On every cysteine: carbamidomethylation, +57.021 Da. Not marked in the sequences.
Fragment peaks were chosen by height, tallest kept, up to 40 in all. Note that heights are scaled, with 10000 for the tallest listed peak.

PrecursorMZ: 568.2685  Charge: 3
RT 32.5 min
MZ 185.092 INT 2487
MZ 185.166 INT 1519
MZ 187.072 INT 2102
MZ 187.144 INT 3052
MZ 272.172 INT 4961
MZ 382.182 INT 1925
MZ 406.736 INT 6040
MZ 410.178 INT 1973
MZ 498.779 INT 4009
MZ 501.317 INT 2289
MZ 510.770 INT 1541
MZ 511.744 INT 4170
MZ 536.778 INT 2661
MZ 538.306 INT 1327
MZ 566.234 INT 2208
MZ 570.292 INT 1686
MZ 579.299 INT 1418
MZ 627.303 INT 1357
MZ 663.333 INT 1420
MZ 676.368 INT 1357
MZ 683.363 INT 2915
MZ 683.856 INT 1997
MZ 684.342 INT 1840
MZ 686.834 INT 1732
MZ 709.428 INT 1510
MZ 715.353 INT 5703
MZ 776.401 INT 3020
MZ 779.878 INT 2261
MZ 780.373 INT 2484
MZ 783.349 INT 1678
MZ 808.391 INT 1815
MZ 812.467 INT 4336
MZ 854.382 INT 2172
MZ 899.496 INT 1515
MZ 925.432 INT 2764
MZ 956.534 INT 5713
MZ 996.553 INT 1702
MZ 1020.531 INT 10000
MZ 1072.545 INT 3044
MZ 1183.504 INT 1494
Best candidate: SGEGSQHPFGAM(ox)NIVR (confidence 0.99)
Molecular formula: C71H111N23O24S
Calculated mass: 1701.7893 Da
Precursor error: -3.3 ppm
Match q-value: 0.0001
Source protein: Protein Hikeshi (HIKESHI, Q53FT3)
Location: 89-104
Organism: Homo sapiens
Residues whose order the peaks leave open: S5-Q6, P8-F9, G10-M12, N13-R16
Fragment matches:
y9 1020.531
y9-CH4SO 956.534
y13++ 715.353
y7 776.401
y14++ isotope 780.373
y4 501.317
y14++ 779.878
internal-GSQH 410.178
y15++ 808.391
y12++ 686.834
y9++ 510.770
y10++ 579.299

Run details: The sample originates from Homo sapiens. Conditioned medium collected after 18 h ± LPS, concentrated, ultracentrifuged into EV pellet and soluble fraction; SDS-PAGE, lanes cut in 3 slices, in-gel trypsin digestion; nanoLC C18 60 min gradient, Q Exactive top-10 HCD DDA. Sample details: health: colorectal cancer. Enzyme used for proteolysis: trypsin. MS instrument: Q Exactive | fragmentation: HCD.